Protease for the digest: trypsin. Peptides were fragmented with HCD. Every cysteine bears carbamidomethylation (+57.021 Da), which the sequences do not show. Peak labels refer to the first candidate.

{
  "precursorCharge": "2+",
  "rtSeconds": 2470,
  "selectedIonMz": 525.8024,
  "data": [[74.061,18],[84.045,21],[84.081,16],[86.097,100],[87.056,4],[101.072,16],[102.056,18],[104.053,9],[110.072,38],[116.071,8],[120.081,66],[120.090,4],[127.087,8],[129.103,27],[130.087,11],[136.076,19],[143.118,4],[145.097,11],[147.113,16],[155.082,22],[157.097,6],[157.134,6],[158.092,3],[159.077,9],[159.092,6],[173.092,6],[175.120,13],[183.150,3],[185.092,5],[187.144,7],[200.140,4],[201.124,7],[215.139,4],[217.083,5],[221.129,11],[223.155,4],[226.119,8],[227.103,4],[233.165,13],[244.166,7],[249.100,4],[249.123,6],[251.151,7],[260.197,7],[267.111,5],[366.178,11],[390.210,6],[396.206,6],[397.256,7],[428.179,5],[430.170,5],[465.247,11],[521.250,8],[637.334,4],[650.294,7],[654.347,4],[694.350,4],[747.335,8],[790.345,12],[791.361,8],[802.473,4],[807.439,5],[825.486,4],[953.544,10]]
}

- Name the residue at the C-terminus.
  It is lysine (K).

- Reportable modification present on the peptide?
  The answer is no.

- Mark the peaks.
  147.11  y1+
260.20  y2+
397.26  y3+
825.49  y7+
953.54  y9+
155.08  b2+
226.12  b3+
428.18  b5+
654.35  b7+
396.21  b8++
129.10  y1-H2O+
130.09  y1-NH3+
127.09  a2+
84.08  imm(K-NH3)
86.10  imm(L/I)
110.07  imm(H)

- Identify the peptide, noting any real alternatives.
  PGASDIIHIK
Confidence: 99%
Not ruled out: none close